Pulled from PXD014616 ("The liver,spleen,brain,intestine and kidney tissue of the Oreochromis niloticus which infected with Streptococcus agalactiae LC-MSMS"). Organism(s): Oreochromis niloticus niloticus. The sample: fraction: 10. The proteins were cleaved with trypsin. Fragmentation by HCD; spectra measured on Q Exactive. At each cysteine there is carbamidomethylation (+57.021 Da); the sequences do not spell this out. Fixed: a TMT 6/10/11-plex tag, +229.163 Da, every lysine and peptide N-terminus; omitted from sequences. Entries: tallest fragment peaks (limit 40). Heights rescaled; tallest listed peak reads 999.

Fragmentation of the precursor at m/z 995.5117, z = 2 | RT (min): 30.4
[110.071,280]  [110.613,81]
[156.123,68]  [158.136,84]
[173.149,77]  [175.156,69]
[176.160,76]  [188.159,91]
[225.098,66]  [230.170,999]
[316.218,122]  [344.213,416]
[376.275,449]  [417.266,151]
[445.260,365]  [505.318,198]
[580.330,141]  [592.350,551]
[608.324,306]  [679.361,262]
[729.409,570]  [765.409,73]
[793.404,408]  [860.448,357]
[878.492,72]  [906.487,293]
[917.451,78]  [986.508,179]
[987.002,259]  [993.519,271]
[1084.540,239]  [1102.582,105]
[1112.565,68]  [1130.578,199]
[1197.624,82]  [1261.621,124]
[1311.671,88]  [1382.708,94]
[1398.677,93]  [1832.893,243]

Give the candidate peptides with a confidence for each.
NTYANLSHMHSEK
Probability: 99%
Alternatives: none

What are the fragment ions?
imm. H (110.071), internal-SH (225.098), tag ion (230.170), a1 (316.218), b1 (344.213), y1 (376.275), a2 (417.266), b2 (445.260), y2 (505.318), a3 (580.330), y3 (592.350), b3 (608.324), b4 (679.361), y4 (729.409), a5 (765.409), b5 (793.404), y5 (860.448), a6 (878.492), b6 (906.487), prec-H2O^2+ (986.508), prec-NH3^2+ (987.002), b7 (993.519), y7 (1084.540), a8 (1102.582), b8-H2O (1112.565), b8 (1130.578), y8 (1197.624), b9 (1261.621), y9 (1311.671), y10 (1382.708), b10 (1398.677)

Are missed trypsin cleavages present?
Missed sites: 0.